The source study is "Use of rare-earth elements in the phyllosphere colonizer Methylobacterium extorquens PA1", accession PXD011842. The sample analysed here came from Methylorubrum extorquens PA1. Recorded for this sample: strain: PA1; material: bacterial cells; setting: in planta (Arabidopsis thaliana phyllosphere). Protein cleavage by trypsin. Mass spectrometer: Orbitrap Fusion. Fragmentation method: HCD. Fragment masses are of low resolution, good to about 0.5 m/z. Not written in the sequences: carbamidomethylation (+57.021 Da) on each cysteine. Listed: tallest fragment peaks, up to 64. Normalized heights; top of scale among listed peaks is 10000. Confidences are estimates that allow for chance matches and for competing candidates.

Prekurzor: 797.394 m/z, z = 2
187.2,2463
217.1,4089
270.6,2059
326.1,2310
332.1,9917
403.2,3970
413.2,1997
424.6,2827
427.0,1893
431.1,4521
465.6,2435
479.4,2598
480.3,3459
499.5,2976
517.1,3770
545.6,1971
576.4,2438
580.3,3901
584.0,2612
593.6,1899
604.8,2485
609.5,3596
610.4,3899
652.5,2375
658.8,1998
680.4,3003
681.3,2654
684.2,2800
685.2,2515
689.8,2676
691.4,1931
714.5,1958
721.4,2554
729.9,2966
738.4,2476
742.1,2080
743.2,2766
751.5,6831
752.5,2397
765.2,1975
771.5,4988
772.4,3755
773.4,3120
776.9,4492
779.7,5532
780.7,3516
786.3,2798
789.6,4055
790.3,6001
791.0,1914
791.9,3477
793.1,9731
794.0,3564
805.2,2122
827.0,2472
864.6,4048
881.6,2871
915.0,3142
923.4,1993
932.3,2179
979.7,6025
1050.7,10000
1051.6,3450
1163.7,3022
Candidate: SEDVLADIAAEFGTR, probability 99%
Molecular formula: C68H108N18O26
Matched intensity: 30%
Cleavages seen: 10 of 14
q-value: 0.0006
Neutral mass: 1592.773 Da
Order taken from the database: S1-E2, F12-R15
Fragment assignments:
187.2,2463 (?)
217.1,4089 (b_2)
270.6,2059 (?)
326.1,2310 (?)
332.1,9917 (b_3)
403.2,3970 (?)
413.2,1997 (b_4-H2O)
424.6,2827 (?)
427.0,1893 (?)
431.1,4521 (b_4)
465.6,2435 (?)
479.4,2598 (?)
480.3,3459 (y_4)
499.5,2976 (?)
517.1,3770 (?)
545.6,1971 (?)
576.4,2438 (?)
580.3,3901 (?)
584.0,2612 (?)
593.6,1899 (?)
604.8,2485 (?)
609.5,3596 (y_5)
610.4,3899 (?)
652.5,2375 (?)
658.8,1998 (?)
680.4,3003 (y_6)
681.3,2654 (?)
684.2,2800 (?)
685.2,2515 (?)
689.8,2676 (?)
691.4,1931 (?)
714.5,1958 (?)
721.4,2554 (?)
729.9,2966 (?)
738.4,2476 (?)
742.1,2080 (?)
743.2,2766 (?)
751.5,6831 (y_7)
752.5,2397 (y_7 iso1)
765.2,1975 (?)
771.5,4988 (?)
772.4,3755 (?)
773.4,3120 (?)
776.9,4492 (?)
779.7,5532 (?)
780.7,3516 (?)
786.3,2798 (?)
789.6,4055 (?)
790.3,6001 (?)
791.0,1914 (?)
791.9,3477 (?)
793.1,9731 (?)
794.0,3564 (?)
805.2,2122 (?)
827.0,2472 (?)
864.6,4048 (y_8)
881.6,2871 (?)
915.0,3142 (?)
923.4,1993 (?)
932.3,2179 (?)
979.7,6025 (y_9)
1050.7,10000 (y_10)
1051.6,3450 (y_10 iso1)
1163.7,3022 (y_11)